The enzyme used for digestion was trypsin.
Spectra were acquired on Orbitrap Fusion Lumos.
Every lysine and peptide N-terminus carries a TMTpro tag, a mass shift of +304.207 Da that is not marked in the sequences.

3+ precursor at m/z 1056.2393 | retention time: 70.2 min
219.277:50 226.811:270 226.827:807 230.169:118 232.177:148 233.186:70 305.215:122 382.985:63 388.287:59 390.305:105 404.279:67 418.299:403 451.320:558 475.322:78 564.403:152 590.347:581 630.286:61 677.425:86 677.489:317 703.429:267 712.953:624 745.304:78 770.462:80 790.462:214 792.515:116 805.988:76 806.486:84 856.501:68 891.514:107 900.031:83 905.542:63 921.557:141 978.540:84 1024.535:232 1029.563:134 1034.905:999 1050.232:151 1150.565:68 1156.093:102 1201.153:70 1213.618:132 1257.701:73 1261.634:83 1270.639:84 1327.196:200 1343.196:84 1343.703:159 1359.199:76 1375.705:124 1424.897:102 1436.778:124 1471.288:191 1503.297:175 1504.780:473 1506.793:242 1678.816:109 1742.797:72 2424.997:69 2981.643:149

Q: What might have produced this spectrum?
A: IGDISTSNEM(+15.99)STADAKEDLIK
ID confidence: 99%

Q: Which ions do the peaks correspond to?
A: 1034.905 is p-CH4SO^3; 712.953 is y7^2; 590.347 is b3; 451.320 is y1; 418.299 is b1; 677.489 is y3; 703.429 is b4; 790.462 is b5; 564.403 is y2; 1050.232 is p-H2O^3; 921.557 is y5; 1029.563 is y13-NH3^2; 305.215 is cleaved tag; 792.515 is y4; 1678.816 is b14-CH4SO; 891.514 is b6; 390.305 is a1; 1424.897 is y7; 677.425 is y6^2; 978.540 is b7; 806.486 is y9^2 iso1; 900.031 is y11^2; 770.462 is y8^2; 475.322 is b2; 805.988 is y9^2; 1742.797 is b14; 856.501 is y10^2

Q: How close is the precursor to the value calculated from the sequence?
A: Against the calculated m/z of 1056.2372, the error is +2.0 ppm.